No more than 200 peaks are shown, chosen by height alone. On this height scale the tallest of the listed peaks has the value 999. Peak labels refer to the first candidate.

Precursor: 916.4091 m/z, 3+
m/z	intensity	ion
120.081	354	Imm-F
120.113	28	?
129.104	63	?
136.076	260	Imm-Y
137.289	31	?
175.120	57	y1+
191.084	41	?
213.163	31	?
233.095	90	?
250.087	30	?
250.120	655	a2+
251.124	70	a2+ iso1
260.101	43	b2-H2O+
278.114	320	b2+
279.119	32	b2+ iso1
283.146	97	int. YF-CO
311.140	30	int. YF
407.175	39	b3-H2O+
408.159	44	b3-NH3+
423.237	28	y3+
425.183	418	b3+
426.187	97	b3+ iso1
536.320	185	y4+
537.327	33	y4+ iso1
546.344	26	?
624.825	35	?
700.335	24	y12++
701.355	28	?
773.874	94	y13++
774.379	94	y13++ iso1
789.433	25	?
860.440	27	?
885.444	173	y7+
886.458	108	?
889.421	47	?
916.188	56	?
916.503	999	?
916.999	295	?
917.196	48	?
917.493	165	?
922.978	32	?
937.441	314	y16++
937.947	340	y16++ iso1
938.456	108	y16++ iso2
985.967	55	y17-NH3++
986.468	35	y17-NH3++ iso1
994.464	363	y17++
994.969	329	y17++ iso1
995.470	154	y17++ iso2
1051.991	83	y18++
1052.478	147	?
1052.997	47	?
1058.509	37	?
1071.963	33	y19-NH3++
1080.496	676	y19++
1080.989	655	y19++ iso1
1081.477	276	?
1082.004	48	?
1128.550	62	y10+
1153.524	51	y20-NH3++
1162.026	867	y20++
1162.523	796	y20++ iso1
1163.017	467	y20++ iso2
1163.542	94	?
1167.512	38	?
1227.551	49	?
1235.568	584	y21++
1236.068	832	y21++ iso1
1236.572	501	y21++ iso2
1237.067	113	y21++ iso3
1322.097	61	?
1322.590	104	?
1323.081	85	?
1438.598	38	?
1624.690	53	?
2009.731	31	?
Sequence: NYFYGDNPTEFRDAGDSFDIFTR
How sure: 99%
Runners-up: none close
Modifications: none | Theoretical neutral mass: 2746.1936 Da | Source protein: Hydrophobic/amphiphilic exporter-1, HAE1 family (SAMN02745219_00720, A0A1M6CQV4) | Neutral mass: 2746.205 Da

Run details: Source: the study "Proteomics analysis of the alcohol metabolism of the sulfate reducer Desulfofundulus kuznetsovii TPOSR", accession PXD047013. The sample is from Desulfofundulus sp. TPOSR. Protein digestion was performed with trypsin. Peptides were fragmented with HCD and the spectra were recorded on Orbitrap Exploris 480.